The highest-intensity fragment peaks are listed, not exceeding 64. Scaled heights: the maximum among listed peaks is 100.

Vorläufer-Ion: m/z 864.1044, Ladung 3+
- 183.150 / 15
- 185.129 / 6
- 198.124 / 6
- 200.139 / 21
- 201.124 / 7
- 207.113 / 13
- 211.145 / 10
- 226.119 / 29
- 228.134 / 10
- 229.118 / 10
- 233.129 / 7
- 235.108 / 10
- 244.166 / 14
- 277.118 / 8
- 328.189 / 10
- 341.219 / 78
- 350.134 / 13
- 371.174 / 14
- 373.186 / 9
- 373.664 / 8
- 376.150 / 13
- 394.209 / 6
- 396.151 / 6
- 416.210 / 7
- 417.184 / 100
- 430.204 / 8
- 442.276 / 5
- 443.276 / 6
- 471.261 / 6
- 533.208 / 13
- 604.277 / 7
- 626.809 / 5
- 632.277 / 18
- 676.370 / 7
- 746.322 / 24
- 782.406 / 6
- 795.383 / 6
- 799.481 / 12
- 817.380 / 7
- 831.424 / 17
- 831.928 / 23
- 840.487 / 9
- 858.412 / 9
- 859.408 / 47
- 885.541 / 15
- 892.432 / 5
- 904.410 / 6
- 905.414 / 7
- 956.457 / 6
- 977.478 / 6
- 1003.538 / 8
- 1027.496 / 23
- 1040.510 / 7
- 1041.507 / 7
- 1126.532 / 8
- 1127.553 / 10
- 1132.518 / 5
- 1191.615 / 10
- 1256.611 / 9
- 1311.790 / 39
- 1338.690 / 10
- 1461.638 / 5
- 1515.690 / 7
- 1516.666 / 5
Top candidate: (ac)-SEHHVNIPAPQFSTYATVIDPPK
Conf.: 0.99
Alternative assignments: n/a
PTMs: acetylation on the N-terminus; Calculated monoisotopic mass: 2589.2864 Da; Cleavages seen: 13 of 22; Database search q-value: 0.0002; Protein: Ras-related protein Rab-33 (rab-33, Q20365); Stretches of unproven order: S1-H3, P10-Q11, S13-T14, A16-D20, P22-K23
Identified fragments: y2 (244.17), y3 (341.22), internal-PQF (373.19), b6^2 (373.66), internal-PAPQ (394.21), b3 (396.15), b7^2 (430.20), b4 (533.21), b11^2 (626.81), b5 (632.28), b6 (746.32), y14^2 (782.41), y8 (840.49), b7 (859.41), b8 (956.46), y9 (1003.54), b9 (1027.50), y11 (1191.62), y12 (1338.69)

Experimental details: Species listed for the study: Caenorhabditis elegans and Homo sapiens. Cleavage enzyme: trypsin. Mass spectrometer Q Exactive HF, fragmentation HCD.